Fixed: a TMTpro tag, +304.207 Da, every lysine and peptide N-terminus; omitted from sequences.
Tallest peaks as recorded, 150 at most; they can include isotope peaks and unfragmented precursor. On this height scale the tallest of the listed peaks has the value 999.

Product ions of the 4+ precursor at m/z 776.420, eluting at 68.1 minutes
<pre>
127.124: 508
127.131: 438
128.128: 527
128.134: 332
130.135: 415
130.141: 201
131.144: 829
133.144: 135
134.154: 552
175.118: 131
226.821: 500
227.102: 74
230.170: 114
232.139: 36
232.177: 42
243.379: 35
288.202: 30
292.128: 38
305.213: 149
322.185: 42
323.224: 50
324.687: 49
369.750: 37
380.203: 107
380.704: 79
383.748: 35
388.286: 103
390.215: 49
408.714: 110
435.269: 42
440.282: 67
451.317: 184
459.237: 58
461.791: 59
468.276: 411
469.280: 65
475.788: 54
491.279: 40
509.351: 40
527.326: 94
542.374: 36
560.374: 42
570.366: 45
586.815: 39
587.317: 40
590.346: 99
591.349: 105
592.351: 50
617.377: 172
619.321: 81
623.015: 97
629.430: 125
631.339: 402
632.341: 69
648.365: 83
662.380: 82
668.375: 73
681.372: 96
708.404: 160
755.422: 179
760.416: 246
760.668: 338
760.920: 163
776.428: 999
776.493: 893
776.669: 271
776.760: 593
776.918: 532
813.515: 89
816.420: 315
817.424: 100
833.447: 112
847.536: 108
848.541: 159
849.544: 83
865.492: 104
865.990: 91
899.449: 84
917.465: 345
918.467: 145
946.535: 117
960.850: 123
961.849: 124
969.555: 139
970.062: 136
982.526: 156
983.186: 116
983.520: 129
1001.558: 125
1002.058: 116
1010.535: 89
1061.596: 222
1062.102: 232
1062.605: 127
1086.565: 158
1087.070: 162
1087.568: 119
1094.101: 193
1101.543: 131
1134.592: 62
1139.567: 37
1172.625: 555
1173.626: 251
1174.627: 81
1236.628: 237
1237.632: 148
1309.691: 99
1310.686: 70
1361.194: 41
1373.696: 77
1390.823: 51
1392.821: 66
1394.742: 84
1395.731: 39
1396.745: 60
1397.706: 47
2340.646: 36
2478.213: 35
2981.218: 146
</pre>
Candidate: YYQGTPSPVKHPELTDM[Oxidation]VIFR
Confidence: 99%
PTMs: oxidation on M17 | Calculated monoisotopic mass: 3101.6505 Da
Assignments: reporter ion at 131.144, y18 2+ at 1172.625, reporter ion at 134.154, reporter ion at 128.128, reporter ion at 127.124, reporter ion at 127.131, reporter ion at 130.135, b1 at 468.276, b2 at 631.339, b5 at 917.465, precursor-CH4SO 4+ 13C at 760.668, reporter ion at 128.134, b4 at 816.420, precursor-CH4SO 4+ at 760.416, y10 at 1236.628, reporter ion at 130.141, y5-CH4SO at 617.377, precursor-CH4SO 4+ 13C2 at 760.920, intact tag at 305.213, y10 13C at 1237.632, b5 13C at 918.467, y14-CH4SO 2+ at 969.555, y14-CH4SO 2+ 13C at 970.062, reporter ion at 133.144, b7 at 1101.543, y1 at 175.118, y14 2+ at 1001.558, internal-PVK at 629.430, y8-CH4SO at 946.535, y14 2+ 13C at 1002.058, y7-CH4SO at 833.447, b10 2+ at 865.492, b4 13C at 817.424, y20-NH3 2+ at 1309.691, b11 3+ at 623.015, y5 at 681.372, b10 2+ 13C at 865.990, y8 at 1010.535, internal-PSPVK at 813.515, b5-H2O at 899.449, y11 at 1373.696, b2 13C at 632.341, a1 at 440.282, b1 13C at 469.280, y3 at 435.269, y2 at 322.185, y9 at 1139.567

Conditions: Digested with trypsin. MS/MS acquired on Orbitrap Fusion Lumos.